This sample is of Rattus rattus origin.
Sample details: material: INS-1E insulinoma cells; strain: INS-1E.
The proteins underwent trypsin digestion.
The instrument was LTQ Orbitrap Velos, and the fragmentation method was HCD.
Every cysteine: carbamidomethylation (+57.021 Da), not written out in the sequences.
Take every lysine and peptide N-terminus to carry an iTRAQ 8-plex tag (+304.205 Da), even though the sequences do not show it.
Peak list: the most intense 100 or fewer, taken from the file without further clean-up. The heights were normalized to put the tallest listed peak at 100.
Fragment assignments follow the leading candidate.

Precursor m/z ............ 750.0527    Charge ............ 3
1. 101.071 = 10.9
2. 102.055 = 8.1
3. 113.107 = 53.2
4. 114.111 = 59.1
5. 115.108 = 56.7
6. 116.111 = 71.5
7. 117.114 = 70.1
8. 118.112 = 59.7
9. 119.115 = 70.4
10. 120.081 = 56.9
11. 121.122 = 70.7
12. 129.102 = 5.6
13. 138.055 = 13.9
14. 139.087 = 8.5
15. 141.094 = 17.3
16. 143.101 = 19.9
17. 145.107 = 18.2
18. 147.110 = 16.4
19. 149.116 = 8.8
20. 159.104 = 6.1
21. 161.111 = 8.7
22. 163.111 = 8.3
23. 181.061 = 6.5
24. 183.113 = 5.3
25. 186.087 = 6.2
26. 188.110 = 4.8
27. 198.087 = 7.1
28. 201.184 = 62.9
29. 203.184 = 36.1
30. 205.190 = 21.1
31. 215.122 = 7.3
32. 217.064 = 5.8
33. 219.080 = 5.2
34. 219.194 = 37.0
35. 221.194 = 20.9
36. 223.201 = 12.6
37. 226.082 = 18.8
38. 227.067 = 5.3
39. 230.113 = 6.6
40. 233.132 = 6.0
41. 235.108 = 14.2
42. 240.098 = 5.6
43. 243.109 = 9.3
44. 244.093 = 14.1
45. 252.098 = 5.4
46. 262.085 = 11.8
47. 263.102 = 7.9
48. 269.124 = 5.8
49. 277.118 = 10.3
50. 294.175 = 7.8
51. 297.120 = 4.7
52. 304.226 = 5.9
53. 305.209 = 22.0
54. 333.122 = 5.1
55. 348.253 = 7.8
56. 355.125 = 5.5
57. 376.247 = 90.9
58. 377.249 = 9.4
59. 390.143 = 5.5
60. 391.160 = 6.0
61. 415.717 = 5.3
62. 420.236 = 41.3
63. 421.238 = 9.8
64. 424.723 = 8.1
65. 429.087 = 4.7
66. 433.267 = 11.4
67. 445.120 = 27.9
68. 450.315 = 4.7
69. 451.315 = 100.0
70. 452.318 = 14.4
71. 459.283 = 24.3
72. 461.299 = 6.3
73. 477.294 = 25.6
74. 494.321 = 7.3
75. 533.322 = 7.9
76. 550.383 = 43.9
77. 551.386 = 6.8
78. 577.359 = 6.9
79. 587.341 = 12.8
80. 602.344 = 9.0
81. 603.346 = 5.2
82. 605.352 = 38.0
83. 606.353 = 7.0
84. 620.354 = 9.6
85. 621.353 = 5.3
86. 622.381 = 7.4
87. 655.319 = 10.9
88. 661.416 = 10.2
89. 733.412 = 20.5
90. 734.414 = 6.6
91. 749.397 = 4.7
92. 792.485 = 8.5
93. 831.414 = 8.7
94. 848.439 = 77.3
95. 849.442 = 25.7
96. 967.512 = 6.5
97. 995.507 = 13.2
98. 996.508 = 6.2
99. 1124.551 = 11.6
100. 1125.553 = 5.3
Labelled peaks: y1 at 451.315; y2 at 550.383; y4 at 792.485; b1 at 376.247; b2 at 477.294; b3 at 605.352; b4 at 733.412; b5 at 848.439; b6 at 995.507; b7 at 1124.551; y3-NH3 at 661.416; b2-H2O at 459.283; b3-H2O at 587.341; b5-NH3 at 831.414; a1 at 348.253; a3 at 577.359; a6 at 967.512; NAM[+15.9949] internal at 333.122; M[+15.9949]NQ internal at 390.143; QDF internal at 391.160; imm(Q) at 101.071; imm(E) at 102.055; whole tag at 305.209; reporter at 113.107; reporter at 114.111; reporter at 115.108; reporter at 116.111; reporter at 117.114; reporter at 118.112; reporter at 119.115; reporter at 121.122; b1 M+1 at 377.249; y1 M+1 at 452.318; y2 M+1 at 551.386; b3 M+1 at 606.353; b4 M+1 at 734.414; b5 M+1 at 849.442; b6 M+1 at 996.508; b7 M+1 at 1125.553
Peptide candidates:
1. ATQQDFENAM[+15.9949]NQVK, probability 99%
Modifications: oxidation on M10; Formula: C81[13C]14H154N26[15N]2O32S; From protein: Enoyl-CoA delta isomerase 2 (Eci2, Q5XIC0); Position in protein: 36-49; Neutral mass: 2247.136 Da